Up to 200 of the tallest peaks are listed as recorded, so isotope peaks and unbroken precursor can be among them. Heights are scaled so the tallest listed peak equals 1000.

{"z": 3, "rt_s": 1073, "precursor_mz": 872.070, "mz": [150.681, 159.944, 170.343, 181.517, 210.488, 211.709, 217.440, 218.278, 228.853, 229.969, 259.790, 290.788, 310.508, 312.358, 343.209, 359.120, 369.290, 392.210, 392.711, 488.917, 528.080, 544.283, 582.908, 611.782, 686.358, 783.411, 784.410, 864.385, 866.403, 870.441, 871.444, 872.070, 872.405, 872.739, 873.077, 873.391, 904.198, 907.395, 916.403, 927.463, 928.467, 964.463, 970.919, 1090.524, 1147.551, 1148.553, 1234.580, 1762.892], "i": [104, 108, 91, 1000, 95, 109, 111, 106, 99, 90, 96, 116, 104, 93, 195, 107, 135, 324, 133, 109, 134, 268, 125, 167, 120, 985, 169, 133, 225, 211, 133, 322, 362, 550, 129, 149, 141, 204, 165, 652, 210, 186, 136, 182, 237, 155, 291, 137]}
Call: ASQGHGIGAGGAGSGGASSGYGSPAAGGSPAR
How sure: 90%
Formula: C105H164N38O41 | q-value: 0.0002 | Organism: Chlamydomonas reinhardtii | Measured neutral mass: 2613.188 Da
Fragment matches: 343.209 y3, 392.210 y9^2+, 392.711 y9^2+ M+1, 544.283 y6, 611.782 b16^2+, 686.358 y8, 783.411 y9, 784.410 y9 M+1, 866.403 precursor-NH3^3+, 870.441 y10, 871.444 y10 M+1, 872.070 precursor^3+, 872.405 precursor^3+ M+1, 872.739 precursor^3+ M+2, 873.077 precursor^3+ M+3, 907.395 b23-H2O^2+, 916.403 b23^2+, 927.463 y11, 928.467 y11 M+1, 964.463 b12, 1090.524 y12, 1147.551 y13, 1148.553 y13 M+1, 1234.580 y14

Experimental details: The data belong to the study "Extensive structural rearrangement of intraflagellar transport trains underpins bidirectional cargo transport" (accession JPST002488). Species sampled: Chlamydomonas reinhardtii. The sample: strain: CC-4422 (dhc1b-3, mt+); genotype: dhc1b-3 temperature-sensitive dynein-2 heavy chain mutant; material: cilia; treatment: 34 °C for 10 hours, in situ DSSO cross-linking; medium: Tris-acetate-phosphate (TAP); extract: DSSO cross-linked peptides, size exclusion chromatography fraction; fraction: SEC C4. enzyme=trypsin. These spectra were measured on Orbitrap Eclipse.